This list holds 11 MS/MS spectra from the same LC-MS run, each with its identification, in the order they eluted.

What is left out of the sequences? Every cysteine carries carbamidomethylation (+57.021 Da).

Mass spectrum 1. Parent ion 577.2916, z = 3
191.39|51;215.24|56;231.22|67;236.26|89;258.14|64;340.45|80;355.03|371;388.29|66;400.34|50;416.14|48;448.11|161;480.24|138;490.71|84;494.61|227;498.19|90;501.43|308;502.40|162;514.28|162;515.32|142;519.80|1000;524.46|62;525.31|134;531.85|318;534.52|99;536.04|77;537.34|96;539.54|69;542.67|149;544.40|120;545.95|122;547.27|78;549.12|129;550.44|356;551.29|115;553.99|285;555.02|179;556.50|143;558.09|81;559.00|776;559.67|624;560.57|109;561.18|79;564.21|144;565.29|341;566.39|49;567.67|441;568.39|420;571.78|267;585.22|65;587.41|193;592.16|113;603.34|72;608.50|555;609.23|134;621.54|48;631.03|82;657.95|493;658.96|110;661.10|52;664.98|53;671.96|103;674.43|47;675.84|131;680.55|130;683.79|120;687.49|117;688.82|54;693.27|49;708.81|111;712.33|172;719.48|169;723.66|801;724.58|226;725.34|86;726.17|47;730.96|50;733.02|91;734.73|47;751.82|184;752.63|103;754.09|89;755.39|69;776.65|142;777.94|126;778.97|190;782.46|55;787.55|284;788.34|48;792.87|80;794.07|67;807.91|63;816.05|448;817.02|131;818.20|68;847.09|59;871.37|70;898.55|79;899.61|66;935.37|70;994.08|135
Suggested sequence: VGQMVVEGHLHHCVK, probability 0.99
Precursor mass error: -1.3 ppm
Source protein: Metal-sensing transcriptional repressor (B2M23_06745, A0A0U2UBK0)
Location: 52-66
Fragment annotation: y8^2+ (494.61); y9^2+ +E (559.00); y10^2+ +V (608.50); y11^2+ +V (657.95); y12^2+ +M (723.66); y13^2+ +Q (787.55); y14^2+ +G (816.05); b4 (416.14); b5-NH3 (498.19)

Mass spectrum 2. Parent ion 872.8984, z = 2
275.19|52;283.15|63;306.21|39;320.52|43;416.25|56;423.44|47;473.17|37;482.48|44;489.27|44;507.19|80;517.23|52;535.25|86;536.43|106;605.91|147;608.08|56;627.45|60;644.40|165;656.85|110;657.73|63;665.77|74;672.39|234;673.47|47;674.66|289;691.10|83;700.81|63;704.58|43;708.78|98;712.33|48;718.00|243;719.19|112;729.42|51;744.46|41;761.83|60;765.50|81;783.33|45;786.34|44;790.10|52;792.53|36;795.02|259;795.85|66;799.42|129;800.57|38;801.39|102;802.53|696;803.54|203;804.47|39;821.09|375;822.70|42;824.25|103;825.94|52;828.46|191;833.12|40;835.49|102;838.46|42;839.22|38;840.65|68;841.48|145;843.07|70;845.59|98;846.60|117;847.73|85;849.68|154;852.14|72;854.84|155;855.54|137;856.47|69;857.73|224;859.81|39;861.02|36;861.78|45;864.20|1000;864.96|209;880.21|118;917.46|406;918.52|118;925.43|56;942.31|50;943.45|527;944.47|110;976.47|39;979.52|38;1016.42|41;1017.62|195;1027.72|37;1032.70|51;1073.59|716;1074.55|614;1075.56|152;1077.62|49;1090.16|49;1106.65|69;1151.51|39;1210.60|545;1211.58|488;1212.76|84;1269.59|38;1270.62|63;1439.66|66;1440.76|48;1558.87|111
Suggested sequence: FYSHHGVDYYGIMR, probability 0.99
Precursor mass error: -0.3 ppm
Fragment annotation: y2 +MR (306.21); y6 (802.53); y7 +D (917.46); y9 +GV (1073.59); y10 +H (1210.60); y10^2+ (605.91); y11^2+ +H (674.66); y12^2+ +S (718.00); y13^2+ +Y (799.42); b4 (535.25); b5 +H (672.39); b6 +G (729.42); b7 +V (828.46); b8 +D (943.45); b9 +Y (1106.65); b10 +Y (1269.59); b12 +GI (1439.66); b4-H2O (517.23); b8-H2O (925.43); a2 (283.15); a5 (644.40); precursor-H2O^2+ (864.20); b5 isotope (673.47); y6 isotope (803.54); y7 isotope (918.52); b8 isotope (944.47); y9 isotope (1074.55); y10 isotope (1211.58); b12 isotope (1440.76)

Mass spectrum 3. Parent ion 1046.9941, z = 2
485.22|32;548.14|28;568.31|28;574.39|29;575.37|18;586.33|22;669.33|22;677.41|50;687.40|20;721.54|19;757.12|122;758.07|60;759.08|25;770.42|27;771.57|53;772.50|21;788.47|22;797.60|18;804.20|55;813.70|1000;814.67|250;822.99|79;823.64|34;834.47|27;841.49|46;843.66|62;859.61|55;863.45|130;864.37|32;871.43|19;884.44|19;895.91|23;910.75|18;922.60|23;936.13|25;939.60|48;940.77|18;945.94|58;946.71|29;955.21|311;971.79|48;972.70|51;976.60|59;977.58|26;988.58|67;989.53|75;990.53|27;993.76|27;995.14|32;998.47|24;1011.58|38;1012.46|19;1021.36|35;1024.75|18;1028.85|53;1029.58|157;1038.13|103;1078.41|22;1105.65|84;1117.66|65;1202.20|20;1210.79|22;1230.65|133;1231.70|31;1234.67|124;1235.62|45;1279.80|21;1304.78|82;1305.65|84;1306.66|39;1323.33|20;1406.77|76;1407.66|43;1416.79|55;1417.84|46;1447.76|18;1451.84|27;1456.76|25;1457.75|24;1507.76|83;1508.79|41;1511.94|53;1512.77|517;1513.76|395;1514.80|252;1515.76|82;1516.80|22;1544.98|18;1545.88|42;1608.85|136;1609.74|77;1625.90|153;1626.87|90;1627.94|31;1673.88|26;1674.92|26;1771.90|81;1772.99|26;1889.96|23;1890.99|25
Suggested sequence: LAHYTTTAEEIWEQTDGK, probability 0.99
Precursor mass error: -0.6 ppm
Fragment annotation: y6 (677.41); y7 +W (863.45); y8 +I (976.60); y9 +E (1105.65); y10 +E (1234.67); y11 +A (1305.65); y12 +T (1406.77); y13 +T (1507.76); y14 +T (1608.85); y15 +Y (1771.90); y16^2+ +H (955.21); b5 (586.33); b6 +T (687.40); b7 +T (788.47); b8 +A (859.61); b9 +E (988.58); b10 +E (1117.66); b11 +I (1230.65); b12 +W (1416.79); b13 +E (1545.88); b14 +Q (1673.88); b16 +TD (1889.96); b5-H2O (568.31); b6-H2O (669.33); b7-H2O (770.42); b8-H2O (841.49); precursor-H2O^2+ (1038.13); y7 isotope (864.37); y8 isotope (977.58); b11 isotope (1231.70); y10 isotope (1235.62); y11 isotope (1306.66); y12 isotope (1407.66); b12 isotope (1417.84); y13 isotope (1508.79); y14 isotope (1609.74); b14 isotope (1674.92); y15 isotope (1772.99)

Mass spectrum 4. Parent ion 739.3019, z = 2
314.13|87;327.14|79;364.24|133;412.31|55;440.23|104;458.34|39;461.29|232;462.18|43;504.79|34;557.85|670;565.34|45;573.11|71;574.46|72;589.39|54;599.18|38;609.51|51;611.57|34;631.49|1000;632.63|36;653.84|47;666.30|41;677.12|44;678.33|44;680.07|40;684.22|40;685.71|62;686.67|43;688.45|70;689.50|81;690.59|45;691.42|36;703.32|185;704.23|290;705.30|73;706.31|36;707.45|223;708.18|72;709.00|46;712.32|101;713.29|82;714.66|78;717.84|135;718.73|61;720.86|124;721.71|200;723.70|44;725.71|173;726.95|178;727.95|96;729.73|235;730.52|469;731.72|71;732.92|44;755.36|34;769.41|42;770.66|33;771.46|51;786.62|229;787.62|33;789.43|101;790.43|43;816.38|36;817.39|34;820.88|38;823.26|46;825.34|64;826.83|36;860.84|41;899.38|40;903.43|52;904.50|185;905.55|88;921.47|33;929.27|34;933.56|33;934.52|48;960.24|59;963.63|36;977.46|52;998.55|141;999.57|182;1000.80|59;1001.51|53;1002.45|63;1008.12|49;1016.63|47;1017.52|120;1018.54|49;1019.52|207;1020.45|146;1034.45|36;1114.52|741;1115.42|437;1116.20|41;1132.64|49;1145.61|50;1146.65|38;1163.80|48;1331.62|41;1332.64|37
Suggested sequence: TDFPGGSYEDMMK, probability 0.99
Precursor mass error: -0.6 ppm
Fragment annotation: y6 (816.38); y7 +S (903.43); y9 +GG (1017.52); y10 +P (1114.52); y10^2+ (557.85); y11^2+ +F (631.49); b3 +TDF (364.24); b4 +P (461.29); b8 (825.34); b12 (1331.62); y9-H2O (999.57); precursor-H2O^2+ (730.52); b4 isotope (462.18); y9 isotope (1018.54); y10 isotope (1115.42); b12 isotope (1332.64)

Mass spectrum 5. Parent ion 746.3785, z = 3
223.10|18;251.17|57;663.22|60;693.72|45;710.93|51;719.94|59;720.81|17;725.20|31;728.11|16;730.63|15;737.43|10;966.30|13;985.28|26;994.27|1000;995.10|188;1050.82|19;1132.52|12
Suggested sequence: HIPPFLISSIATECNLHCK, probability 0.90
Precursor mass error: +0.2 ppm
Fragment annotation: y9 (1132.52); y17^2+ (994.27); y17^3+ (663.22); b2 +HI (251.17); y17-H2O^2+ (985.28)

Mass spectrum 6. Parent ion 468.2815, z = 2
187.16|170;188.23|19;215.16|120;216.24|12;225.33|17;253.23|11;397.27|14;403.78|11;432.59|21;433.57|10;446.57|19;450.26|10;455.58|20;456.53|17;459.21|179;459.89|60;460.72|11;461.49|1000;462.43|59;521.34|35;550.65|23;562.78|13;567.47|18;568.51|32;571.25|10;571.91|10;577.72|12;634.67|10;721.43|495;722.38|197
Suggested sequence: TISLFNLK, probability 0.99
Precursor mass error: -0.3 ppm
Fragment annotation: y4 (521.34); y6 +SL (721.43); b2 +TI (215.16); a2 (187.16); precursor-H2O^2+ (459.21); y6 isotope (722.38)

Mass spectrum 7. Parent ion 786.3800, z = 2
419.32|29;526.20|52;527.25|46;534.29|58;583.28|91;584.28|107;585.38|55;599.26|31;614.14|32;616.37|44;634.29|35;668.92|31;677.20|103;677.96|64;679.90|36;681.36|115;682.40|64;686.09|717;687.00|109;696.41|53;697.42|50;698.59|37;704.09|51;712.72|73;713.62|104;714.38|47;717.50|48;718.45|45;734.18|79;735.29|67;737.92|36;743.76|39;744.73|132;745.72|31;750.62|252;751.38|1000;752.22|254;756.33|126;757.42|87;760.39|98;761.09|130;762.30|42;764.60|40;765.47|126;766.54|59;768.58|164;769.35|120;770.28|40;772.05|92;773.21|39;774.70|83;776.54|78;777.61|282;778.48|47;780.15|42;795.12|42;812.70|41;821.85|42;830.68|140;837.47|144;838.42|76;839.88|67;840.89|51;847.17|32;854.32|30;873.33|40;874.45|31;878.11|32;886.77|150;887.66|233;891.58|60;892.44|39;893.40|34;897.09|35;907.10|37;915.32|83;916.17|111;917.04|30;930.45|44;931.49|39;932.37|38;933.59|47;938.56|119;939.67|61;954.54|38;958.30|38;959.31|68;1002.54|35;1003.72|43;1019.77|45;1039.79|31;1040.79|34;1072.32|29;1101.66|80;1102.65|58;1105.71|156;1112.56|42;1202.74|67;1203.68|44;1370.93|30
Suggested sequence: SNPATYTGVFDMIR, probability 0.99
Precursor mass error: +0.3 ppm
Source protein: UvrABC system protein A (uvrA, A0A6N3D3I6)
Location: 693-706
Fragment annotation: y3 +MIR (419.32); y4 +D (534.29); y5 +F (681.36); y7 +GV (837.47); y8 +T (938.56); y9 +Y (1101.66); y10 +T (1202.74); y12^2+ +PA (686.09); b6 (634.29); b9 +TGV (891.58); b6-H2O (616.37); precursor-H2O^2+ (777.61); y5 isotope (682.40); y7 isotope (838.42); b9 isotope (892.44); y8 isotope (939.67); y9 isotope (1102.65); y10 isotope (1203.68)

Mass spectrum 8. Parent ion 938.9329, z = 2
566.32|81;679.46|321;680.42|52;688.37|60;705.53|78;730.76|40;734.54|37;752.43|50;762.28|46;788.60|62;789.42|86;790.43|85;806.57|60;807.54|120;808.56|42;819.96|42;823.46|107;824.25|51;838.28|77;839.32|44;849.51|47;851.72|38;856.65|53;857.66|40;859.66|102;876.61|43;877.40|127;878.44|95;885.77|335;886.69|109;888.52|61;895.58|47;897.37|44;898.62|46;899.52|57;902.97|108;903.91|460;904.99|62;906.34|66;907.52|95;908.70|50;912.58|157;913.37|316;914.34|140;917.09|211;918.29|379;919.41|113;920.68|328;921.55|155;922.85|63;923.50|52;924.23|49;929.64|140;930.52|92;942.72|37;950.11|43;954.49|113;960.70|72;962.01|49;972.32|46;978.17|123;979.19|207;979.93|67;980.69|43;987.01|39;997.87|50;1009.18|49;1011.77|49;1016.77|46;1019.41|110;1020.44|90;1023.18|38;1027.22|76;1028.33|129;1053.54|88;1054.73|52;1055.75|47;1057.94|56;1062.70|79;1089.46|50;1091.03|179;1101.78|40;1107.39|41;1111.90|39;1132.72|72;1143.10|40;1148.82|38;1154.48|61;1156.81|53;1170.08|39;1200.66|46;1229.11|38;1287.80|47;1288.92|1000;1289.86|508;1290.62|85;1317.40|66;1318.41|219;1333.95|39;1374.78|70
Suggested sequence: NFGALSSFVMADSMGQSK, probability 0.90
Precursor mass error: +0.9 ppm
Fragment annotation: y7 (752.43); y8 +A (823.46); y9 +M (954.49); y10 +V (1053.54); y11 +F (1200.66); b9 (923.50); b8-NH3 (807.54); b9-NH3 (906.34); y10 isotope (1054.73)

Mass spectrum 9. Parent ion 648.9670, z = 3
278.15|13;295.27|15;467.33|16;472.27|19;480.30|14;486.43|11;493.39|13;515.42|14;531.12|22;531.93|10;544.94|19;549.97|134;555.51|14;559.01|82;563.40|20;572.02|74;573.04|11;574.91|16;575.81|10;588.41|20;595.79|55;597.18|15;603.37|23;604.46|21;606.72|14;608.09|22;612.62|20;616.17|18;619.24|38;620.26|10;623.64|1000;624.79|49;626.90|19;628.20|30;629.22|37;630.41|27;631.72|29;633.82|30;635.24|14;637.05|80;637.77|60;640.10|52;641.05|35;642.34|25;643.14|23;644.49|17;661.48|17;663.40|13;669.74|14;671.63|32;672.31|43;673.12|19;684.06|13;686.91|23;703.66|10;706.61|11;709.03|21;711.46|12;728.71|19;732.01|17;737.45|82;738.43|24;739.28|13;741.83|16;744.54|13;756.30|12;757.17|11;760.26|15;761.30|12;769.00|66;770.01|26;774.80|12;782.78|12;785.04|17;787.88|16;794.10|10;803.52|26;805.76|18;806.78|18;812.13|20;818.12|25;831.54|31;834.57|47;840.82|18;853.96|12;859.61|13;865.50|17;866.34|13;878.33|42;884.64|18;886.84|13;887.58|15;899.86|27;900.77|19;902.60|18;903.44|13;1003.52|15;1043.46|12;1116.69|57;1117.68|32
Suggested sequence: ATGEIMSIGNSFEQAMMK, probability 0.90
Precursor mass error: +0.0 ppm
Source protein: Carbamoyl phosphate synthase large chain (carB, A0ABT5UR16)
Location: 378-395
Fragment annotation: y10^2+ (572.02); y11^2+ +I (628.20); b6 (603.37); b8 +SI (803.52); b15^2+ (769.00); b16^2+ +M (834.57); b17^2+ +M (899.86); y6 or y13^2+ (737.45)

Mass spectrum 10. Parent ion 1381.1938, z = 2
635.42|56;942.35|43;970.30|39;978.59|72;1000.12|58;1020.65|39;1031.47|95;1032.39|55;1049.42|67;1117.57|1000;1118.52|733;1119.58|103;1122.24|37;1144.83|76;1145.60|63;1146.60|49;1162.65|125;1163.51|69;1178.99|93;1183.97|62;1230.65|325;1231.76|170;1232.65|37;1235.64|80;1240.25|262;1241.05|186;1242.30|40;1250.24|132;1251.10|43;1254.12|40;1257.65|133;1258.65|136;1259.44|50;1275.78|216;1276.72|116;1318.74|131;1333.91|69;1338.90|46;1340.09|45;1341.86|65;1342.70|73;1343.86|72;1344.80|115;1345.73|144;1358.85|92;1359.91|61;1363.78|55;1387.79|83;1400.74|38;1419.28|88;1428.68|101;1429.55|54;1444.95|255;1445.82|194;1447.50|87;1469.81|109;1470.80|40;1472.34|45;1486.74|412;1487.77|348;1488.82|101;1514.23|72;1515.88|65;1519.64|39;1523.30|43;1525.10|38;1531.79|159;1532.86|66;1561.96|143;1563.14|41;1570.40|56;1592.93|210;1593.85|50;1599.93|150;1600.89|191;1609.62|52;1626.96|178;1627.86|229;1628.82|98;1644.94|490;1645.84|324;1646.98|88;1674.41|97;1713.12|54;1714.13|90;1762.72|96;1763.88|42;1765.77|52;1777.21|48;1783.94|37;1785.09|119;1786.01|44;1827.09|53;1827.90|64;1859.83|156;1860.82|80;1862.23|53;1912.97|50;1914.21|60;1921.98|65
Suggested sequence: EIYNTDLEALIQQLPQEQQGQFR, probability 0.99
Precursor mass error: +0.4 ppm
Source protein: Foldase (B2M23_20315, A0AAC9W4V7)
Location: 13-35
Fragment annotation: y5 (635.42); y8 +QEQ (1020.65); y9 +P (1117.57); y10 +L (1230.65); y11 +Q (1358.85); y12 +Q (1486.74); y13 +I (1599.93); y15 +AL (1783.94); y16 +E (1912.97); b8 (978.59); b9 +A (1049.42); b10 +L (1162.65); b11 +I (1275.78); b13 +QQ (1531.79); b14 +L (1644.94); y12-NH3 (1469.81); b9-H2O (1031.47); b11-H2O (1257.65); b11-NH3 (1258.65); b14-H2O (1626.96); b14-NH3 (1627.86); y9 isotope (1118.52); b10 isotope (1163.51); y10 isotope (1231.76); b11 isotope (1276.72); y11 isotope (1359.91); y12-NH3 isotope (1470.80); y12 isotope (1487.77); b13 isotope (1532.86); b14-NH3 isotope (1628.82); b14 isotope (1645.84)

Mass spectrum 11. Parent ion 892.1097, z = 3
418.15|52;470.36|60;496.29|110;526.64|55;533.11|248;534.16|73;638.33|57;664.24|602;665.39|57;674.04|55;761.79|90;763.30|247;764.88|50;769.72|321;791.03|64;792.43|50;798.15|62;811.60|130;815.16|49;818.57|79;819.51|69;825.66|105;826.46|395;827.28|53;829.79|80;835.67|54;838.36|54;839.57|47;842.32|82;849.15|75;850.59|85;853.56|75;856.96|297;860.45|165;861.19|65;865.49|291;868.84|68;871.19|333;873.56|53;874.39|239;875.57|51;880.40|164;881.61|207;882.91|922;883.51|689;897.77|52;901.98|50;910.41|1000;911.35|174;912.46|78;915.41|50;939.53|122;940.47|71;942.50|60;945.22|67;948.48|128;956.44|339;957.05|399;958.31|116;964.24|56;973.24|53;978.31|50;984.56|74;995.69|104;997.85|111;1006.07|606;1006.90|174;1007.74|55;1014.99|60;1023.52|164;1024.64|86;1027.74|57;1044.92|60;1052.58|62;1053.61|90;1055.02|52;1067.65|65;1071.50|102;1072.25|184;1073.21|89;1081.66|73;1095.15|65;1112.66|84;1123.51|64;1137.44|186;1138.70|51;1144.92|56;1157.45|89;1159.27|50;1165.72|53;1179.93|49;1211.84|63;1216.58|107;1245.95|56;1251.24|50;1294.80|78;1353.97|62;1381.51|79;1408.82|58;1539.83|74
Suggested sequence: IPGDLPAFQILENENIFVMDQDR, probability 0.99
Precursor mass error: -1.3 ppm
Fragment annotation: y3 +QDR (418.15); y4 +D (533.11); y5 +M (664.24); y6 +V (763.30); y7 +F (910.41); y8 +I (1023.52); y9 +N (1137.44); b5 (496.29); b9 (939.53); b10 +I (1052.58); b11 +L (1165.72); b12 +E (1294.80); b13 +N (1408.82); b14^2+ +E (769.72); b15^2+ +N (826.46); b16^2+ +I (882.91); b17^2+ +F (956.44); b19^2+ +VM (1071.50); b8 or y13^2+ (811.60); y16^2+ or b18^2+ (1006.07); y4 isotope (534.16); y5 isotope (665.39); y7 isotope (911.35); b9 isotope (940.47); y8 isotope (1024.64)

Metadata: The sample comes from Eubacterium limosum. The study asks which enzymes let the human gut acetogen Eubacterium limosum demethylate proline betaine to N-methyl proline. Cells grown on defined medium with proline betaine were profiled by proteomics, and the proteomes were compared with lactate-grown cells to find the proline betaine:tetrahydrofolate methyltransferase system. Sample conditions: strain: ATCC 8486; material: cells; medium: defined medium with 50 mM proline betaine; treatment: growth substrate proline betaine. The protein sample was treated with trypsin for digestion. The instrument used was Orbitrap Fusion. MS2 resolution: low (0.5 m/z tolerance).